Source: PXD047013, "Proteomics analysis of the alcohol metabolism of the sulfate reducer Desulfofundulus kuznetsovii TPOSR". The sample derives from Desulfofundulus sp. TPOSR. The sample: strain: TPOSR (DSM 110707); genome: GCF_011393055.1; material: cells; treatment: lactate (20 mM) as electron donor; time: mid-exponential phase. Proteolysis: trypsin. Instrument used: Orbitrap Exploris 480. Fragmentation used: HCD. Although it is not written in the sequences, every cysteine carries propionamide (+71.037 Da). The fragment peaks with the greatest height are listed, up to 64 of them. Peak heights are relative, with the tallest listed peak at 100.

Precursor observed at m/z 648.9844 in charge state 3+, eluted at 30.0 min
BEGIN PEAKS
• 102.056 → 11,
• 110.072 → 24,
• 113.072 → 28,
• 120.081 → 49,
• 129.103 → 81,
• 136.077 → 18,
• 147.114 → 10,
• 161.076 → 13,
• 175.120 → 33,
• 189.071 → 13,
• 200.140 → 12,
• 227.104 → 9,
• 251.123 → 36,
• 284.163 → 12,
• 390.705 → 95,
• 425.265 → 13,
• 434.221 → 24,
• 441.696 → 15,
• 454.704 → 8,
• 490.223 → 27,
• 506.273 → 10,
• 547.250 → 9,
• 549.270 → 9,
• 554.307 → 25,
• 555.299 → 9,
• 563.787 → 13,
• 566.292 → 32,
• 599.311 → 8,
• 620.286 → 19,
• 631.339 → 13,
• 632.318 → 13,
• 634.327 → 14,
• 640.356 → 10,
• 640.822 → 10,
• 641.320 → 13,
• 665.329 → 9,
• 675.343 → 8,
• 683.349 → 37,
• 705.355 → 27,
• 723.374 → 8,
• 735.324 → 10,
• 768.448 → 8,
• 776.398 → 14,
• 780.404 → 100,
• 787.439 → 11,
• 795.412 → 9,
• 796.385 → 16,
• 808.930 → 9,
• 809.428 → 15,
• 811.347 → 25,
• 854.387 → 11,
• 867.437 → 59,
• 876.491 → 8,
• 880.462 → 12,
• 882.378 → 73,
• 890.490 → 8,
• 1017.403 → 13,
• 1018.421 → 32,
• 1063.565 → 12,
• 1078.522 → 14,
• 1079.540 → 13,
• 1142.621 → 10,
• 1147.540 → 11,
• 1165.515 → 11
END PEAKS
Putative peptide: FDFTHYAPVSPEELHR
Match probability: 0.99
Mods: none | Error: +7.6 ppm | Bonds covered: 9 of 15 | Source protein: Alanine--tRNA ligase (alaS, A0A1M6ID53)
Labelled peaks: 102.056 [immonium E]; 110.072 [immonium H]; 120.081 [immonium F]; 136.077 [immonium Y]; 175.120 [y1]; 227.104 [internal-PE]; 284.163 [internal-PVS]; 390.705 [y6^2]; 425.265 [y3]; 434.221 [y7^2]; 441.696 [b7^2]; 490.223 [b8^2]; 554.307 [y4]; 640.822 [y11-17^2]; 641.320 [y11-17^2 13C]; 665.329 [y5-18]; 683.349 [y5]; 780.404 [y6]; 811.347 [b6]; 854.387 [a7]; 867.437 [y7]; 882.378 [b7]; 1063.565 [y9]; 1147.540 [b10-18]